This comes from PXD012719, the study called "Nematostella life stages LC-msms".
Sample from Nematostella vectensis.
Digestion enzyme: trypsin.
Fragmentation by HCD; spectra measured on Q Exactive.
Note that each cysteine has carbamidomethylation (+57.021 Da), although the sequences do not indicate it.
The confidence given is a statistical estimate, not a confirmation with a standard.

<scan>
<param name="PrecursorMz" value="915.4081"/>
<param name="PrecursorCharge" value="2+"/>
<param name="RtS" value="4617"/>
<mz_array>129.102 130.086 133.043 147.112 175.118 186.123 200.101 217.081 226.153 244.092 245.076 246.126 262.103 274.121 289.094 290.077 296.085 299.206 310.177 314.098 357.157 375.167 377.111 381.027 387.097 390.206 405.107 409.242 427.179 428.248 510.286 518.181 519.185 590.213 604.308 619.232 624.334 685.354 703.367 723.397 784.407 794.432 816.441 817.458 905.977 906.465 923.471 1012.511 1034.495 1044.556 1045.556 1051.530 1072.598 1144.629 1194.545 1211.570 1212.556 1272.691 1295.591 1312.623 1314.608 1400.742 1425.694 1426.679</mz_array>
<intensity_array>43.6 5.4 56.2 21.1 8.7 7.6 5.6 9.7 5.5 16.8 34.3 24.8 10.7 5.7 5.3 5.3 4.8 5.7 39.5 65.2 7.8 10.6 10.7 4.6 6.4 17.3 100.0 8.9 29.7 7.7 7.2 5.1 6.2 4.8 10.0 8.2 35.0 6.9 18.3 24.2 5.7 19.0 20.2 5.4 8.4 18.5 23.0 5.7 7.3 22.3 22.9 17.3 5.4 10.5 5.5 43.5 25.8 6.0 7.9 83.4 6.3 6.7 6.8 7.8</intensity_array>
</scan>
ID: DECITCQEAVNTVYK (near certain)
PTMs: only the fixed ones
Elemental formula: C75H120N20O29S2
Theoretical neutral mass: 1828.7972 Da
Explained intensity: 65%
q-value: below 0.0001
Protein: Prosaposin (NEMVEDRAFT_v1g248018, A7SXX5)
Organism: Nematostella vectensis
Neutral mass: 1828.802 Da
Residues the ladder does not order: D1-E2
Peak identities: 405.11 b3, 1312.62 y11, 133.04 Imm-C(cam), 129.10 y1-H2O, 1211.57 y10, 310.18 y2, 624.33 y5, 245.08 b2, 246.13 internal CI-CO, 723.40 y6, 923.47 y8, 147.11 y1, 794.43 y7, 906.47 y8-NH3, 1051.53 y9, 377.11 a3, 375.17 internal CIT, 217.08 a2, 409.24 y3, 619.23 b5, 1295.59 y11-NH3, 357.16 internal CIT-H2O, 1034.50 y9-NH3, 510.29 y4, 1425.69 y12, 387.10 b3-H2O, 519.19 internal TCQE, 274.12 internal CI, 1194.55 y10-NH3, 130.09 y1-NH3, 290.08 internal EC, 289.09 internal CQ, 518.18 b4